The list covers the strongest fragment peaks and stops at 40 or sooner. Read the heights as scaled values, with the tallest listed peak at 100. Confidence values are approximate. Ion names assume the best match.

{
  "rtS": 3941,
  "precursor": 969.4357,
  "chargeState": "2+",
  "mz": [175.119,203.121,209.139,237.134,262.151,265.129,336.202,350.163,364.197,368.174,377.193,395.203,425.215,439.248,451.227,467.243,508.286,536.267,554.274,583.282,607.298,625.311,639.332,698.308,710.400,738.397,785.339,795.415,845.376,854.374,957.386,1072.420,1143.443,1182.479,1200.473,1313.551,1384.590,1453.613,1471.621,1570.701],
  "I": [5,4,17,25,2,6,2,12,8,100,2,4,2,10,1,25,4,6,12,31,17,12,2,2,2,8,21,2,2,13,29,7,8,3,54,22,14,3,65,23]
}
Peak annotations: 175.12 [y1], 262.15 [y2], 425.22 [y3], 583.28 [y5], 698.31 [y6], 785.34 [y7], 957.39 [y9], 1072.42 [y10], 1143.44 [y11], 1200.47 [y12], 1313.55 [y13], 1384.59 [y14], 1471.62 [y15], 1570.70 [y16], 854.37 [y17++], 368.17 [b3], 467.24 [b4], 554.27 [b5], 625.31 [b6], 738.40 [b7], 795.42 [b8], 1182.48 [y12-H2O], 1453.61 [y15-H2O], 845.38 [y17-H2O++], 350.16 [b3-H2O], 536.27 [b5-H2O], 607.30 [b6-H2O], 203.12 [a2], 439.25 [a4], 710.40 [a7], 209.14 [internal VH-CO], 237.13 [internal VH], 336.20 [internal VHV], 395.20 [internal HVSA]
Best match: MVHVSAIGADGDSDSAYSR
ID confidence: high
Modifications: none
Elemental formula: C79H124N24O31S
Explained intensity: 96%
Protein match: NADH ubiquinone oxidoreductase, putative (SPO3772, Q5LLZ2)
Location: 112-130
Taxon: Ruegeria pomeroyi
Observed mass: 1936.857 Da
Residues the ladder does not order: M1-V2, G11-D12, S15-A16

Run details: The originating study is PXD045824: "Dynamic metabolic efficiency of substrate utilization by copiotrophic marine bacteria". The study covers Alteromonas macleodii and Ruegeria pomeroyi DSS-3. Digested with trypsin. The instrument used was Orbitrap Fusion.